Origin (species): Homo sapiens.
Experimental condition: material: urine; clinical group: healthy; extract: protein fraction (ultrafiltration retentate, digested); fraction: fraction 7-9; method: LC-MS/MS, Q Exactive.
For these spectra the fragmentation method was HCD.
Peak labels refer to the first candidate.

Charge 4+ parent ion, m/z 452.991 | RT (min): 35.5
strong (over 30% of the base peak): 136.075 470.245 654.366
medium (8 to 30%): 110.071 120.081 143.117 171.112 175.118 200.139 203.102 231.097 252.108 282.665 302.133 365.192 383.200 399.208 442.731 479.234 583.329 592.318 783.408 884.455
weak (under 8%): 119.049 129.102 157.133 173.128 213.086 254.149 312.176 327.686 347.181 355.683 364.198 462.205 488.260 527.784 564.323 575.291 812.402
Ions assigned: 110.071 = Imm-H; 136.075 = Imm-Y; 143.117 = internal-GL-CO; 171.112 = internal-GL; 175.118 = y1; 200.139 = a2; 203.102 = internal-TE-CO; 213.086 = internal-TE-H2O; 231.097 = internal-TE; 252.108 = internal-HN; 302.133 = internal-TEA; 312.176 = y2; 327.686 = y6^2+; 347.181 = b3-H2O; 365.192 = b3; 383.200 = y7-H2O^2+; 399.208 = y3; 442.731 = y8^2+; 462.205 = b4-NH3; 470.245 = y4; 479.234 = b4; 527.784 = y10^2+; 564.323 = a5; 575.291 = b5-NH3; 583.329 = y5; 592.318 = b5; 654.366 = y6; 783.408 = y7; 812.402 = b7; 884.455 = y8
Best hit: NLHNLYGLTEAIASHR [very strong]
Modifications: none; Theoretical neutral mass: 1807.9329 Da; Protein: Lysosomal alpha-glucosidase (GAA, P10253); Residues: 570-585; Protein's organism: Homo sapiens; Observed mass: 1807.935 Da; Order not shown by the fragments: N1-H3